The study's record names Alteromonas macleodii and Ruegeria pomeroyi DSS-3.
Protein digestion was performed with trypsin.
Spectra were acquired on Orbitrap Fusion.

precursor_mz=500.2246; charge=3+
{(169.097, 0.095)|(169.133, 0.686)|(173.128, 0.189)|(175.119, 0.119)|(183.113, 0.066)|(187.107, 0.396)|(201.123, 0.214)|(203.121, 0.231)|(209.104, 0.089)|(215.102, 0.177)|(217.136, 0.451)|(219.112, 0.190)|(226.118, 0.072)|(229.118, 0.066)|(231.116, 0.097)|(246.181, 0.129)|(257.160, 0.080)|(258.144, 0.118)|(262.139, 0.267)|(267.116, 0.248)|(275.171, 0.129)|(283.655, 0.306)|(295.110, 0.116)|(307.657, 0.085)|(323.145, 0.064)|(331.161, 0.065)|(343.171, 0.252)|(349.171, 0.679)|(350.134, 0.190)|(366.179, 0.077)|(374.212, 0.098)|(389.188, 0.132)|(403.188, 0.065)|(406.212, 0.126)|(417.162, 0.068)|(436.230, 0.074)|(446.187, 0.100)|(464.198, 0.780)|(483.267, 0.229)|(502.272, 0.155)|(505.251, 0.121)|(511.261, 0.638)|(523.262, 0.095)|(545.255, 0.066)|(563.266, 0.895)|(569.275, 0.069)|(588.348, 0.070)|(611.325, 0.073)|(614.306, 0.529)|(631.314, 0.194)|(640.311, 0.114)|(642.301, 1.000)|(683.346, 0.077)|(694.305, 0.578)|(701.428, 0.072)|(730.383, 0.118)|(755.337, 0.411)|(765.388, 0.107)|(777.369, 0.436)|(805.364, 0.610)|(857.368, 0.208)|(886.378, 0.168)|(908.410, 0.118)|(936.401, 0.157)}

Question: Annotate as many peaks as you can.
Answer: y2 262.139 | y3 349.171 | y4 464.198 | y5 563.266 | y6 694.305 | y7 857.368 | b3 343.171 | b5 511.261 | b6 642.301 | b7 805.364 | b7 2+ 403.188 | b8 936.401 | y3-H2O 331.161 | y4-H2O 446.187 | y5-H2O 545.255 | a5 483.267 | a6 614.306 | a7 777.369 | a8 908.410 | internal PA 169.097 | internal VD-CO 187.107 | internal MV-CO 203.121 | internal VD 215.102 | internal MV 231.116 | internal MY-CO 267.116 | internal MY 295.110 | internal VDSD 417.162

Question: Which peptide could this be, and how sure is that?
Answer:
1) ADRPAMYMVDSDK: confident, 99%
Probably co-isolated: HANLSLEVEQAQR, 3+, precursor 498.93. Ions: y1 175.119 | b2 209.104 | b3 323.145 | y3 374.212 | b4 436.230 | y4 502.272 | b5 523.262 | y5 631.314 | y6 730.383 | b7 765.388